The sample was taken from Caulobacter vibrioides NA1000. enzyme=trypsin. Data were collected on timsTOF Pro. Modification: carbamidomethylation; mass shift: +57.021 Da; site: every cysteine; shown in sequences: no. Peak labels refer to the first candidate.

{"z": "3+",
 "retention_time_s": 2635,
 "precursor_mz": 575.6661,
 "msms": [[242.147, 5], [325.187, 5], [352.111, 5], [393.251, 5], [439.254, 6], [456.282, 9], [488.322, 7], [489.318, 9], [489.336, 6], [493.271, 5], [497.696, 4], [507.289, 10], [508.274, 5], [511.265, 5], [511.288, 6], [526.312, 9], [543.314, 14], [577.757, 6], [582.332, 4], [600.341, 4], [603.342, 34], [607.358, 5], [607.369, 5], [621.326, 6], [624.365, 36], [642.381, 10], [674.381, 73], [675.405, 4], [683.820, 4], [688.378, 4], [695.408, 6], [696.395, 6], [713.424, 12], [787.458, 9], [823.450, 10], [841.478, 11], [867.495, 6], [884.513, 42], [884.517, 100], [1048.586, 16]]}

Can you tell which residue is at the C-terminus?
That is arginine (R).

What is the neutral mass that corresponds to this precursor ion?
(m/z − 1.00728) × 3 = 1723.976 Da.

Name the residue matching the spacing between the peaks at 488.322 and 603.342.
A difference of 115.020 is observed; it matches aspartate (D), residue mass 115.027.

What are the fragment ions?
488.322: y4; 603.342: y5; 674.381: y6; 787.458: y7; 884.517: y8; 242.147: b2; 456.282: b4; 543.314: b5; 642.381: b6; 713.424: b7; 841.478: b8; 867.495: y8-NH3; 325.187: b3-H2O; 439.254: b4-NH3; 624.365: b6-H2O; 695.408: b7-H2O; 696.395: b7-NH3

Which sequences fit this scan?
1. QLTLSVAQPIADVITR [99%]

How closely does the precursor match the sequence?
The error is -3.9 ppm relative to the theoretical m/z of 575.6684.

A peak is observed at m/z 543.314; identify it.
The ion at m/z 543.314 is b5, corresponding to the first 5 residues (QLTLS), charge 1+.

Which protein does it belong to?
ATP synthase gamma chain (atpG, B8H5I1), residues 147 to 162.

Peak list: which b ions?
b2, b4, b5, b6, b7 and b8.